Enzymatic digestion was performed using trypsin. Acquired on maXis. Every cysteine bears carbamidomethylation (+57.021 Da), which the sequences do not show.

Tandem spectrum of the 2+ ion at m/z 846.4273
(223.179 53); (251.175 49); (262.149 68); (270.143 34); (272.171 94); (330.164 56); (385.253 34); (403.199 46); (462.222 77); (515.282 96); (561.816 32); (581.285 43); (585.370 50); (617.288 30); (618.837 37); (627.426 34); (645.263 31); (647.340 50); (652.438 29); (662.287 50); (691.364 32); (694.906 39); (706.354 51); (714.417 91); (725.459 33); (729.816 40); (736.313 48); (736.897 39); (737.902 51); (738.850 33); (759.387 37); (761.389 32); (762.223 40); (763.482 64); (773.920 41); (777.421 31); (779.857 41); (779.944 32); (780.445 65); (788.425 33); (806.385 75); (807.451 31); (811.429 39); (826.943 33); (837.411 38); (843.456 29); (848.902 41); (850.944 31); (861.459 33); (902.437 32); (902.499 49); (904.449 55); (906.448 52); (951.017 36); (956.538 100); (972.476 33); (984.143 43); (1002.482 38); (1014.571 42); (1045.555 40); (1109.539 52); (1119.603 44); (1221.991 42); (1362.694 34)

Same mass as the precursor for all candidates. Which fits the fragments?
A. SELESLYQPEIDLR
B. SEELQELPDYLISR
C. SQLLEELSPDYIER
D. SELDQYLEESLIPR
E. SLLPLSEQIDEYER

Choice D, SELDQYLEESLIPR.

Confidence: 0.99
Peak assignments: y8 at 956.538, y2 at 272.171, y6 at 714.417, b3 at 330.164, y5 at 585.370, b6 at 736.313, y9 at 1119.603, y3 at 385.253, y11 at 1362.694, y7 at 843.456